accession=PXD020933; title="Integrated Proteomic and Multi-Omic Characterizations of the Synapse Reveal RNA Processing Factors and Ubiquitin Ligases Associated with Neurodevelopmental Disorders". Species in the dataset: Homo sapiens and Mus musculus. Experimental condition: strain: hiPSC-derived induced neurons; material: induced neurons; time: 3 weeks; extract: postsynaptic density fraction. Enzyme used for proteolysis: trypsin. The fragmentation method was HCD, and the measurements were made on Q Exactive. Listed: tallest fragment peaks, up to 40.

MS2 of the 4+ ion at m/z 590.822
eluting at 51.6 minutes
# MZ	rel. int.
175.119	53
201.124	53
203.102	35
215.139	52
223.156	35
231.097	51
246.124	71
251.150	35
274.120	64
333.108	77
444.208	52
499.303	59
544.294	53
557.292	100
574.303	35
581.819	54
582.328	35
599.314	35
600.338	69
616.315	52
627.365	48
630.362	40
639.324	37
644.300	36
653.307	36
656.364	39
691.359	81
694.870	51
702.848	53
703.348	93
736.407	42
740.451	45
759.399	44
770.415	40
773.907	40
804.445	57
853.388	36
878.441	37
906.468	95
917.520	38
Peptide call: LKQTEITSATQNQLLFHM(+15.99)LK
Chance of being right: 90%
Elemental formula: C104H174N28O32S
Calculated monoisotopic mass: 2359.2570 Da
Intensity explained: 27%
Bond coverage: 7 of 19
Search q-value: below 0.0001
Measured neutral mass: 2359.259 Da
Residues whose order the peaks leave open: L1-E5, I6-T7, S8-A9, T10-Q13, H17-K20
Peak assignments: 544.294 -> y4+; 582.328 -> b5-H2O+; 600.338 -> b5+; 627.365 -> y5-CH4SO+; 691.359 -> y5+; 694.870 -> y11++; 740.451 -> y6-CH4SO+; 770.415 -> b14-NH3++; 773.907 -> y13++; 804.445 -> y6+; 917.520 -> y7+